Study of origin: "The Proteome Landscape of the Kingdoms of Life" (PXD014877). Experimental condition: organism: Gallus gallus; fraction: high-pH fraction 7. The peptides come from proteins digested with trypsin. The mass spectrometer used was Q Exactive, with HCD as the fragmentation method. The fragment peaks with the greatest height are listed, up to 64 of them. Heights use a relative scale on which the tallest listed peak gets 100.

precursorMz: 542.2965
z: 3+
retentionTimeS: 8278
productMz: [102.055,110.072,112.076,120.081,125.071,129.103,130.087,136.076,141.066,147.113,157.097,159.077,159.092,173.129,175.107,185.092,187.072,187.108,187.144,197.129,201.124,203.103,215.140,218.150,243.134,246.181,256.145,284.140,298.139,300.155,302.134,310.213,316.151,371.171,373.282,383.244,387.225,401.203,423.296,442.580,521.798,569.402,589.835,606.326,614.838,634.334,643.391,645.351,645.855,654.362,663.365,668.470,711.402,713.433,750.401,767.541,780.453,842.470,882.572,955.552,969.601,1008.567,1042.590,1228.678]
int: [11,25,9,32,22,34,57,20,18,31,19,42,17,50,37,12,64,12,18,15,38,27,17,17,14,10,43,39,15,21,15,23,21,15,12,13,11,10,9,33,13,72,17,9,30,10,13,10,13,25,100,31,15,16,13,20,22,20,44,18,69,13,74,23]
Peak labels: 102.055 [immonium E], 129.103 [y1-H2O], 130.087 [y1-NH3], 147.113 [y1], 159.077 [a2], 159.092 [immonium W], 187.072 [b2], 201.124 [y2-NH3], 218.150 [y2], 298.139 [PEA internal], 300.155 [b3], 371.171 [PWS internal], 442.580 [y11^3+], 521.798 [y9^2+], 606.326 [y10-NH3^2+], 614.838 [y10^2+], 654.362 [y11-H2O^2+], 663.365 [y11^2+], 713.433 [y6], 842.470 [y7], 955.552 [y8], 1042.590 [y9], 1228.678 [y10]
Candidate sequences:
#1 GEIPWSLELRPEAK 99%
Modified residues: none
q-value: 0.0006
Observed mass: 1623.868 Da
Order taken from the database: G1-E2, L9-E12
Probably co-isolated: ISDVVPVILK, charge 2, m/z 541.84; its peaks: 316.151 [b3], 373.282 [y3], 569.402 [y5], 668.470 [y6], 767.541 [y7], 882.572 [y8], 969.601 [y9]